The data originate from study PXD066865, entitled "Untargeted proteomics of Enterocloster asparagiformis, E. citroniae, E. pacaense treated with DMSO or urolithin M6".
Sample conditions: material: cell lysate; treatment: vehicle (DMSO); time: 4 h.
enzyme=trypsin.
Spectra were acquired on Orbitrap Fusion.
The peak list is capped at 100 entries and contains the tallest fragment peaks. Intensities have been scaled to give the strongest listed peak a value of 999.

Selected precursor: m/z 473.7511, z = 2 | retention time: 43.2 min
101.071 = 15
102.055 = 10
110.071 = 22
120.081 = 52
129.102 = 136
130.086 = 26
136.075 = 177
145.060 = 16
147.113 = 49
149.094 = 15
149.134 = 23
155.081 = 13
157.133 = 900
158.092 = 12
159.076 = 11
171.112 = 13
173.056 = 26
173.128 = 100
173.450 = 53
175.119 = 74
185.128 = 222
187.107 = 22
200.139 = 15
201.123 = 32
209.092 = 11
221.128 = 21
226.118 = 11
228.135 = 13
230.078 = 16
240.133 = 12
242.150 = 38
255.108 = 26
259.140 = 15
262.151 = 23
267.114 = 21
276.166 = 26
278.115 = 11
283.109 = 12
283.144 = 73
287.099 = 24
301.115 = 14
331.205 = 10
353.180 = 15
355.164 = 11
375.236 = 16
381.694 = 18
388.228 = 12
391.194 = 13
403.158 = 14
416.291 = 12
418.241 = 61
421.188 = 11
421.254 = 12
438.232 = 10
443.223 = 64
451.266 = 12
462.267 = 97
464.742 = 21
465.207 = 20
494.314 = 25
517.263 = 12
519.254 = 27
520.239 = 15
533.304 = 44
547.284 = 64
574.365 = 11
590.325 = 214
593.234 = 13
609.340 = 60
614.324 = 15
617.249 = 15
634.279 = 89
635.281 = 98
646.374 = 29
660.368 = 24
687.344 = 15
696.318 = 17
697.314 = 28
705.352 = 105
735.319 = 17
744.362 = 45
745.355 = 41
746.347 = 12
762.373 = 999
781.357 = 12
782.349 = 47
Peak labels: internal GD-CO (145.060), a2 (157.133), y1-NH3 (158.092), internal AS (159.076), internal IG (171.112), internal GD (173.056), internal VT-CO (173.128), y1 (175.119), b2 (185.128), internal SV (187.107), internal VT (201.123), internal GDG (230.078), b3 (242.150), y2-NH3 (259.140), y2 (276.166), internal GDGA (301.115), y7 2+ (353.180), y3 (375.236), y8 2+ (381.694), y9 2+ (438.232), y4 (462.267), p-H2O 2+ (464.742), y5 (533.304), y6 (590.325), y7-H2O (687.344), y7 (705.352), y8-H2O (744.362), y8 (762.373)
Ranked matches:
- AIGDGASVTR, very strong
Mods: none
Chemical formula: C38H67N13O15
Mass error: -0.3 ppm
Share of listed intensity explained: 64%
Bond coverage: 9 of 9
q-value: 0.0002
Precursor neutral mass: 945.488 Da
Order not fixed by the main ion series: none